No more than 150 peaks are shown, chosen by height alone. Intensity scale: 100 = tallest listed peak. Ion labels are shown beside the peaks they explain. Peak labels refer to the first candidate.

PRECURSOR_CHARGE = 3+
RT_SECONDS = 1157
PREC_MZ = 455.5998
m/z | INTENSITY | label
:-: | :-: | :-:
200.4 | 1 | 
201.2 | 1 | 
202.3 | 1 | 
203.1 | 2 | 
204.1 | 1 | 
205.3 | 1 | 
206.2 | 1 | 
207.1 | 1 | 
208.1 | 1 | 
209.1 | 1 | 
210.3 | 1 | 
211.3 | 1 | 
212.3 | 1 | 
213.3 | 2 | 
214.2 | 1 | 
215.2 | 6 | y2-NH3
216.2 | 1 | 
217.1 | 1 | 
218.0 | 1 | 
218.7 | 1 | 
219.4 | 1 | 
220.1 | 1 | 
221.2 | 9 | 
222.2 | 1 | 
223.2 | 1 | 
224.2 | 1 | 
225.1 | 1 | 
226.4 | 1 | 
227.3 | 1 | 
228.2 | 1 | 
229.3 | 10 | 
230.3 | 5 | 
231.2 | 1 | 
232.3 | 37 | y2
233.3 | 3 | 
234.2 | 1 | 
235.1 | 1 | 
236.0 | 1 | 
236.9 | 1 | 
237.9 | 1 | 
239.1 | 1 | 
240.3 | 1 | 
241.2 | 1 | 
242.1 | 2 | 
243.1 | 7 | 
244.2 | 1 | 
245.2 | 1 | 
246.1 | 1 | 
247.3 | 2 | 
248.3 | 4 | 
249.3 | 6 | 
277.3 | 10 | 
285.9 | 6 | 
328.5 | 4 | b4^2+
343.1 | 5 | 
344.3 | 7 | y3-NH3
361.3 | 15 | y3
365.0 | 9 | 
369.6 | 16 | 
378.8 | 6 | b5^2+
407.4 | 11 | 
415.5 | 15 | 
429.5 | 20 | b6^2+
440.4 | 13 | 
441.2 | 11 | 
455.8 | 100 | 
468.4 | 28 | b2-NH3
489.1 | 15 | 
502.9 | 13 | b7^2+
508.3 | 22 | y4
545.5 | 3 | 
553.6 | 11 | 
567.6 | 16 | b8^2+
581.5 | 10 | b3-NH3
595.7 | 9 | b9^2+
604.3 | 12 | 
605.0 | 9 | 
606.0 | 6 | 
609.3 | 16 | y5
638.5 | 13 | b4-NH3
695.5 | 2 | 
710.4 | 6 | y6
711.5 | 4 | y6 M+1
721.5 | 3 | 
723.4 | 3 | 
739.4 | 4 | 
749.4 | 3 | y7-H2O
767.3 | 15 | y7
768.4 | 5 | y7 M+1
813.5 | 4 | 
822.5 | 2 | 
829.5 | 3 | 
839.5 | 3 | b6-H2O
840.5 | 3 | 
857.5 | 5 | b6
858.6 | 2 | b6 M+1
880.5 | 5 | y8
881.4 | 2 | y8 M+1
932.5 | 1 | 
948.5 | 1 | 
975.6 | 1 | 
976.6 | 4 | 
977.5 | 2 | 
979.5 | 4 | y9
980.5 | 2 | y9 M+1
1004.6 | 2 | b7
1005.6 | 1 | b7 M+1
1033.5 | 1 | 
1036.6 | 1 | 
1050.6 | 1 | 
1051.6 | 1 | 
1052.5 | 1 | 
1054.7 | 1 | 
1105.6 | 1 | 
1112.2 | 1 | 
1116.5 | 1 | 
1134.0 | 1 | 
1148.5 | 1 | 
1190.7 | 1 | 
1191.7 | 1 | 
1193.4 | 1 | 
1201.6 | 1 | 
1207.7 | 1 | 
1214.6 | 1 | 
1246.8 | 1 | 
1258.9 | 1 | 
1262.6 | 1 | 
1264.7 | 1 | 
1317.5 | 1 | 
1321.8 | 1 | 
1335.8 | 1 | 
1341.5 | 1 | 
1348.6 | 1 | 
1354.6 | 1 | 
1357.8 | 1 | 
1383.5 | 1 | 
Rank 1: [TMT6plex]-RVIGTTFEGR - 99%
Molecular formula: C57[13C]4H102N17[15N]O17
Precursor error: +0.1 ppm
Explained intensity: 44%
Cleavages seen: 9 of 9
Protein match: Carboxypeptidase B (Cpb1, B2RS76)
Taxon: Mus musculus
Measured neutral mass: 1363.778 Da

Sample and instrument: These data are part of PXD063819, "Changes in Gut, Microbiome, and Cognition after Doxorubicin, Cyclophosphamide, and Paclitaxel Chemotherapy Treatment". The sample under study is from Mus musculus. Digestion was done with trypsin. Run on Orbitrap Eclipse. The fragment scans are low resolution (about ±0.5 m/z).